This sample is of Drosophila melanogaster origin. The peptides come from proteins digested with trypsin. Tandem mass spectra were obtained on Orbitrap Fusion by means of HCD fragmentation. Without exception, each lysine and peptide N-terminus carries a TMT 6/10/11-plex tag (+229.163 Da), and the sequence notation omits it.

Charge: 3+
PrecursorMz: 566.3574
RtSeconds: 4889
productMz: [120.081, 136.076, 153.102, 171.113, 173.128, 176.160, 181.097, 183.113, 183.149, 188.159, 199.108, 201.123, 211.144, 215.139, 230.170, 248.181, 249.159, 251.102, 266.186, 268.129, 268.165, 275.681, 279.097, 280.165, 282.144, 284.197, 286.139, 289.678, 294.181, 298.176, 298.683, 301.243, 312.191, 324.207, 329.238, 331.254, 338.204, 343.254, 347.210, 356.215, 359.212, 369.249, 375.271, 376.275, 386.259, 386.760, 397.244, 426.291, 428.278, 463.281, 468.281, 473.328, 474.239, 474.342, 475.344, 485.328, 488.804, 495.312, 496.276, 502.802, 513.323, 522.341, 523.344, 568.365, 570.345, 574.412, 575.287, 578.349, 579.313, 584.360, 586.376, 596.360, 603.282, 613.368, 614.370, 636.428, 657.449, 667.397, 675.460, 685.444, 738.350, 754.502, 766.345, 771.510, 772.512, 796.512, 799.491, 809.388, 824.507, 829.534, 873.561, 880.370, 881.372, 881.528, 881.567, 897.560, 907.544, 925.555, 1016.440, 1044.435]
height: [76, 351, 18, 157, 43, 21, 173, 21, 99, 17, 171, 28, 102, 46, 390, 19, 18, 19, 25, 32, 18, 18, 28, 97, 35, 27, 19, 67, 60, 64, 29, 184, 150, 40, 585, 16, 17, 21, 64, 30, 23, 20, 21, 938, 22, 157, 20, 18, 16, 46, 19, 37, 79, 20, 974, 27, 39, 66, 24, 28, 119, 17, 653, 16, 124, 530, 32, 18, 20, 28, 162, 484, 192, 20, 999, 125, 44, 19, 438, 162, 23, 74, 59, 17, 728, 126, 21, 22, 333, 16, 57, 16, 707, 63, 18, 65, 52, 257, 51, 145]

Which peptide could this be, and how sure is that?
VPSTPLTPTVVK
Certainty: firm

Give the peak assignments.
171.113 is internal TP-CO, 173.128 is internal TV-CO, 181.097 is internal TP-H2O, 183.113 is internal TV-H2O, 183.149 is internal PL-CO, 199.108 is internal TP, 201.123 is internal TV, 211.144 is internal PL, 215.139 is internal LT, 230.170 is whole tag, 268.129 is internal PST-H2O, 280.165 is internal PTV-H2O, 286.139 is internal PST, 294.181 is internal TPL-H2O, 298.176 is internal PTV, 301.243 is a1+, 312.191 is internal TPL, 329.238 is b1+, 376.275 is y1+, 386.760 is y5++, 397.244 is internal PTVV, 426.291 is b2+, 428.278 is y6-H2O++, 475.344 is y2+, 485.328 is a3+, 495.312 is b3-H2O+, 496.276 is internal PSTPL, 513.323 is b3+, 574.412 is y3+, 584.360 is y9-NH3++, 586.376 is a4+, 596.360 is b4-H2O+, 614.370 is b4+, 657.449 is y4-H2O+, 675.460 is y4+, 754.502 is y5-H2O+, 772.512 is y5+, 796.512 is a6+, 824.507 is b6+, 873.561 is y6+, 897.560 is a7+, 907.544 is b7-H2O+, 925.555 is b7+

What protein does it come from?
IP14104p (CG11245, Q1EBZ4), residues 645 to 656; it is shared, with other genes numbering 1.

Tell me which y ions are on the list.
y1, y2, y3, y4, y5 and y6.

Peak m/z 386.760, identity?
At m/z 386.760: y5++, corresponding to the last 5 residues (PTVVK), charge 2+.

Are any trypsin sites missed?
The peptide contains none.